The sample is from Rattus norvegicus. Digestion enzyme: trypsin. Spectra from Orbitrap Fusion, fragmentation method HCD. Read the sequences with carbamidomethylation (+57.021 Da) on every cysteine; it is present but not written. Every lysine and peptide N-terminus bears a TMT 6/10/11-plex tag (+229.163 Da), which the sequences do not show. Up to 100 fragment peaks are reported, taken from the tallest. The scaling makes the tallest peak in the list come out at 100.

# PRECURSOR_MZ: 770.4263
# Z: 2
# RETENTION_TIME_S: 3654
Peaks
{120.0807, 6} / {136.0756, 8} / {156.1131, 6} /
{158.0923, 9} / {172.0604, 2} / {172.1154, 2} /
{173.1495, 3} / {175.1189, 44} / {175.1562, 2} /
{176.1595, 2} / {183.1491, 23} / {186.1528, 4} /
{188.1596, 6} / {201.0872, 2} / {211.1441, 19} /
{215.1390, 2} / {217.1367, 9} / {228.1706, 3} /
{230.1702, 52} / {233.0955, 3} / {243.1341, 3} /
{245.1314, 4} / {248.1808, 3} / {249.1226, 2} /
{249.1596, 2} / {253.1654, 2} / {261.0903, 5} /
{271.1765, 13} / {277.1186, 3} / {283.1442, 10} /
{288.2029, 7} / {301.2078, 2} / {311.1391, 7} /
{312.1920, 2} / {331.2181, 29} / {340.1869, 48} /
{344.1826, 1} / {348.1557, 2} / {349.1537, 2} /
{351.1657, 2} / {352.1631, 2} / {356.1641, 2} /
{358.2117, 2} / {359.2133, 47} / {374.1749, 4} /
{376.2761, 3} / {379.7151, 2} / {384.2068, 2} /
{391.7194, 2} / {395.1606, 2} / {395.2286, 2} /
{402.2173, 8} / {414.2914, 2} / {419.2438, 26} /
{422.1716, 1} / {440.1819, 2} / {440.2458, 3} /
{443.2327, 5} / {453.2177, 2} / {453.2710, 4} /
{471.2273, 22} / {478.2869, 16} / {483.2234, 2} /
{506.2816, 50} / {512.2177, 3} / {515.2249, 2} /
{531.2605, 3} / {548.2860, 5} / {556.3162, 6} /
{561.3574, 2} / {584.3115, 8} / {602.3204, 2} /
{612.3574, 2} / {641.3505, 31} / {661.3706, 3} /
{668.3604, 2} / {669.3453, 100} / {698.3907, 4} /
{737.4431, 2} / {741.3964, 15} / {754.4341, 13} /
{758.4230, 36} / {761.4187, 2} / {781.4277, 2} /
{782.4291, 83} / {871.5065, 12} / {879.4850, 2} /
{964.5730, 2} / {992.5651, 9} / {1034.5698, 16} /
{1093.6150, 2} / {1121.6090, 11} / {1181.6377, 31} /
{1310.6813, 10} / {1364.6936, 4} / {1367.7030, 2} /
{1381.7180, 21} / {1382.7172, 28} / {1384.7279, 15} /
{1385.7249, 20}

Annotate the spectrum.
  120.0807 imm(F)
  136.0756 imm(Y)
  158.0923 y1-NH3
  175.1189 y1
  183.1491 internal IP-CO
  211.1441 internal IP
  215.1390 internal LE-CO
  217.1367 internal ML-CO
  230.1702 tag ion
  233.0955 internal EM-CO
  243.1341 internal LE
  245.1314 internal ML
  261.0903 internal EM
  271.1765 y2-NH3
  283.1442 internal FY-CO
  288.2029 y2
  311.1391 internal FY
  331.2181 a1
  340.1869 internal PLE
  356.1641 internal LEM-H2O
  359.2133 b1
  374.1749 internal LEM
  379.7151 y6 2+
  402.2173 y3-NH3
  419.2438 y3
  453.2710 internal IPLE
  471.2273 internal PLEM
  478.2869 a2
  506.2816 b2
  531.2605 y4-NH3
  548.2860 y4
  584.3115 internal PLEML
  641.3505 a3
  661.3706 y5
  669.3453 b3
  741.3964 y6-NH3
  754.4341 a4
  758.4230 y6
  761.4187 p-H2O 2+
  782.4291 b4
  871.5065 y7
  879.4850 b5
  964.5730 a6
  992.5651 b6
  1034.5698 y8
  1093.6150 a7
  1121.6090 b7
  1181.6377 y9

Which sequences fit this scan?
  EFYIPLEMLR (99%)

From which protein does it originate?
Phosphatidylinositol 4-kinase alpha (Pi4ka, O08662), residues 315 to 324.

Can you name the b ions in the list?
b1, b2, b3, b4, b5, b6 and b7.

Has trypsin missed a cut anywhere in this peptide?
No missed cleavages.

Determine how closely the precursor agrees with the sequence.
Taking 770.4258 as the calculated m/z, the error equals +0.7 ppm.